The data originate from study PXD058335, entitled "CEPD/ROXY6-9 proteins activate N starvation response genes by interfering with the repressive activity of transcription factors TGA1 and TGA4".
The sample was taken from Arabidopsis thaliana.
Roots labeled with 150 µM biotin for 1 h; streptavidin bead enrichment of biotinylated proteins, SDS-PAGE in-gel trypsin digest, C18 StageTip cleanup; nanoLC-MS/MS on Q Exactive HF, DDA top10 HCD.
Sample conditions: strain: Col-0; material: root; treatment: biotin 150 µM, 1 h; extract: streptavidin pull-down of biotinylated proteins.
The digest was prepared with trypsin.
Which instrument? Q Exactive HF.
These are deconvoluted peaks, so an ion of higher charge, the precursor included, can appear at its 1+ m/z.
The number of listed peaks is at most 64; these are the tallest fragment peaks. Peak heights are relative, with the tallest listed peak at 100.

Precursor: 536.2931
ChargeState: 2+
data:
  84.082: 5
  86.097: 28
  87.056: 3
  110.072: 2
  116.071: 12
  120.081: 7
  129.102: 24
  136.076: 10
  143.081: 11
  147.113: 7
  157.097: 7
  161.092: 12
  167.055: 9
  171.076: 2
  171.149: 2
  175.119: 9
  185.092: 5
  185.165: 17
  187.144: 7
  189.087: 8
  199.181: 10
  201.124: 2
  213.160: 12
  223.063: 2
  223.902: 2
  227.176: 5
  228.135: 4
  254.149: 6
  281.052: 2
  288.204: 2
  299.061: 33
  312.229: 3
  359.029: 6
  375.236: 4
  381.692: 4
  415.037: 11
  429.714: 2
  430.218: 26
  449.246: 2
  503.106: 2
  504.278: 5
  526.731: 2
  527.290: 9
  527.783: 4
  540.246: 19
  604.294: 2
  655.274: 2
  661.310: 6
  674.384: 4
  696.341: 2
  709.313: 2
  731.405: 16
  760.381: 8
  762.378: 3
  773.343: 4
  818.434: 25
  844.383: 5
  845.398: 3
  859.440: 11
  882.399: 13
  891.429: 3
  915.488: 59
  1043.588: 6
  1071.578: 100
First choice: (fo)-KPSGGIESLR
Certainty: likely
Close rivals: K(fo)PSGGIESLR (unlikely)
The site of the modification is ambiguous.
Precursor neutral mass: 1070.572 Da
Peaks accounted for (top candidate): 175.119 [y1], 288.204 [y2], 375.236 [y3], 504.278 [y4], 674.384 [y6], 731.405 [y7], 818.434 [y8], 915.488 [y9], 157.097 [b1], 254.149 [b2], 129.102 [a1], 527.290 [prec-H2O++], 527.783 [prec-NH3++], 1071.578 [prec], 228.135 [internal GGI], 84.082 [K-NH3 immonium], 86.097 [L/I immonium]